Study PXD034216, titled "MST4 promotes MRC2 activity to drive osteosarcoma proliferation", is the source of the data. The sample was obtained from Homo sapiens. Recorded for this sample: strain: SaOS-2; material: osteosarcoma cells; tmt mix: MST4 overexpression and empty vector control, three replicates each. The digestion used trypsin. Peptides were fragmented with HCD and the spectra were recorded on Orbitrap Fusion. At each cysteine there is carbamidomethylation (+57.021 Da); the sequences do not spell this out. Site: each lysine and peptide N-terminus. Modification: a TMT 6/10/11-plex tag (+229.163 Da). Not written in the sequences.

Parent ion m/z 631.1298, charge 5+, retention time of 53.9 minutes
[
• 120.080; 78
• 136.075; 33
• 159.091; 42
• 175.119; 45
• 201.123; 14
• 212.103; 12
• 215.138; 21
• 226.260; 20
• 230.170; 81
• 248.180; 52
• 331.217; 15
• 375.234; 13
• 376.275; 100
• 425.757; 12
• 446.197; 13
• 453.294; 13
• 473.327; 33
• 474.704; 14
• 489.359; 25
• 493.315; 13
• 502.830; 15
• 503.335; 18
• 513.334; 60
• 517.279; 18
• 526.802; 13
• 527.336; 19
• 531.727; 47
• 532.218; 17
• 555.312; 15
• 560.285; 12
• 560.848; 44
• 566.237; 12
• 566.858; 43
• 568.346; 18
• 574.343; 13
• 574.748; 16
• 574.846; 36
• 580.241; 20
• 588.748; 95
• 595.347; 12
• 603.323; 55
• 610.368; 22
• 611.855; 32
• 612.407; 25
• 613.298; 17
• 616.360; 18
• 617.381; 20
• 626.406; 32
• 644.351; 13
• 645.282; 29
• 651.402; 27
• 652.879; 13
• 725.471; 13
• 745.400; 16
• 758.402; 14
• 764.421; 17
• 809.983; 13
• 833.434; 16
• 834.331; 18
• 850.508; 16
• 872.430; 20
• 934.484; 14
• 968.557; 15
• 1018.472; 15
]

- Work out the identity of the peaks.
  376.28 -> y1, 513.33 -> y2, 612.41 -> y3, 375.23 -> y4 2+, 850.51 -> y5, 425.76 -> y5 2+, 568.35 -> y8 2+, 611.86 -> y9 2+, 613.30 -> b3, 446.20 -> b5 2+, 474.70 -> b6 2+, 531.73 -> b7 2+, 588.75 -> b8 2+, 645.28 -> b9 2+, 580.24 -> b8-NH3 2+, 136.08 -> Imm-Y, 230.17 -> whole tag

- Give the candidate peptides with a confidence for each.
  MHDYDGNNLLDGLELSTAITHVHK
Reliability: almost certain, 99%

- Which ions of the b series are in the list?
  b3, b5, b6, b7, b8 and b9.

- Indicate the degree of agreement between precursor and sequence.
  The error is -1.5 ppm, given a calculated m/z of 631.1308.

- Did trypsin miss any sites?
  There are none.

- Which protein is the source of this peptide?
  Multiple coagulation factor deficiency protein 2 (MCFD2, Q8NI22), residues 79 to 102.